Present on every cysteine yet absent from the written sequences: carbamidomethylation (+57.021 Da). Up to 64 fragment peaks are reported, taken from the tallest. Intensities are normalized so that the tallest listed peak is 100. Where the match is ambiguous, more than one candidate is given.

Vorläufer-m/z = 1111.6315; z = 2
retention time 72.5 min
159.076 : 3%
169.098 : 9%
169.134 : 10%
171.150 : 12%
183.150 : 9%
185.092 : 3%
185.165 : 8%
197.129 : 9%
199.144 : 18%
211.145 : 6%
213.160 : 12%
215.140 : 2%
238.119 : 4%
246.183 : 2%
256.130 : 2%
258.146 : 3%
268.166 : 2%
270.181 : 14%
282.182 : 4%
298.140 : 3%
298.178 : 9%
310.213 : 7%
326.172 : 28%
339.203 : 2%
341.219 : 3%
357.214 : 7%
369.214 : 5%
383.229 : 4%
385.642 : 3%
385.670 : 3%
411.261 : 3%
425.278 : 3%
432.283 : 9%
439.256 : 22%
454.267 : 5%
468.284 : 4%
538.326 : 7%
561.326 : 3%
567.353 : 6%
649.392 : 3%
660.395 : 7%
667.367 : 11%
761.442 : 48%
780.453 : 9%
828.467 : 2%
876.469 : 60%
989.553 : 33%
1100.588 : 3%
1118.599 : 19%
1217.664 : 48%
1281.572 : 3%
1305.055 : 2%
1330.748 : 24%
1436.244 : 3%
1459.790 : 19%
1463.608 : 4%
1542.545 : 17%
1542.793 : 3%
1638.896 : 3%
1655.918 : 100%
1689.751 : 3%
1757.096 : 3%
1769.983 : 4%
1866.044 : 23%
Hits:
- VVASPLPVEIVELN[Deamidated]TVESVVK	confident, 99%
Theoretical neutral mass: 2221.2457 Da
Precursor error: +1.2 ppm
Share of listed intensity explained: 87%
Backbone bonds with an ion: 16 of 20
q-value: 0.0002
Order not shown by the fragments: P7-V8, S18-V19, V20-K21
Interpreted peaks: 159.076 (internal AS) | 169.134 (internal PV-CO) | 171.150 (a2) | 183.150 (internal PL-CO) | 185.092 (internal SP) | 185.165 (internal IV-CO) | 197.129 (internal PV) | 199.144 (b2) | 211.145 (internal PL) | 213.160 (internal IV) | 238.119 (internal ASP-H2O) | 246.183 (y2) | 256.130 (internal ASP) | 258.146 (internal VAS) | 270.181 (b3) | 298.178 (internal SPL) | 310.213 (internal LPV) | 326.172 (internal PVE) | 339.203 (b4-H2O) | 357.214 (b4) | 369.214 (internal ASPL) | 432.283 (y4) | 439.256 (internal LPVE) | 454.267 (b5) | 538.326 (internal PVEIV) | 561.326 (y5) | 567.353 (b6) | 649.392 (internal PLPVEI) | 660.395 (y6) | 667.367 (internal PVEIVE) | 761.442 (y7) | 828.467 (y15(2+)) | 876.469 (y8) | 989.553 (y9) | 1100.588 (y10-H2O) | 1118.599 (y10) | 1217.664 (y11) | 1330.748 (y12) | 1459.790 (y13) | 1638.896 (y15-NH3) | 1655.918 (y15) | 1866.044 (y17)

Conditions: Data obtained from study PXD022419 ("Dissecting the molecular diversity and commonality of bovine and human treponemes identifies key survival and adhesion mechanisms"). Peptides were generated by digestion with trypsin. Measurements were performed with Q Exactive as the instrument.